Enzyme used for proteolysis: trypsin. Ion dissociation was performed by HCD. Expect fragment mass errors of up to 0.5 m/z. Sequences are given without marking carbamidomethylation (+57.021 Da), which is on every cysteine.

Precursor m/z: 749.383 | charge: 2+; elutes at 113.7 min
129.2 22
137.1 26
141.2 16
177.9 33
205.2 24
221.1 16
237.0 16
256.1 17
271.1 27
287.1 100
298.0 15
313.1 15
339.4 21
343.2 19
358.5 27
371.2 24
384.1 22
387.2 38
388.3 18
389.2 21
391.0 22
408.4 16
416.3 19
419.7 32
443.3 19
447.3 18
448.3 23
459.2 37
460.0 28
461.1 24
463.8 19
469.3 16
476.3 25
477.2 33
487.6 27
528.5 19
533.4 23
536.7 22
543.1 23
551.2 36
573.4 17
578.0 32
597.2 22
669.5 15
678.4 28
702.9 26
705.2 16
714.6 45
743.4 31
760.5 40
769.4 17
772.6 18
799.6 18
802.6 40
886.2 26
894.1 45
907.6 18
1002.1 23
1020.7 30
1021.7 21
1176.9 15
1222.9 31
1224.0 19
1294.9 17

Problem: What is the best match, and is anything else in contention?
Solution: FGASDLFGLIGDSAK
Chance of being right: 99%

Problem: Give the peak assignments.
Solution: y1-H2O (129.2); b2 (205.2); y5 (477.2); b6-H2O or y6-NH3 (573.4); y8 (760.5); y9 (907.6); y10 (1020.7); y12 (1222.9); y12 M+1 (1224.0)

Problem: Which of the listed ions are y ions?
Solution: y5, y8, y9, y10 and y12.

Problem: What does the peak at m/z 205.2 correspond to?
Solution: Ion b2 is the peak at m/z 205.2: the first 2 residues (FG), charge 1+.

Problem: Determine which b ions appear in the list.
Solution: b2.

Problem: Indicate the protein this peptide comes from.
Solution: BrkB protein, putative (DR_2609, Q9RR86), residues 23 to 37.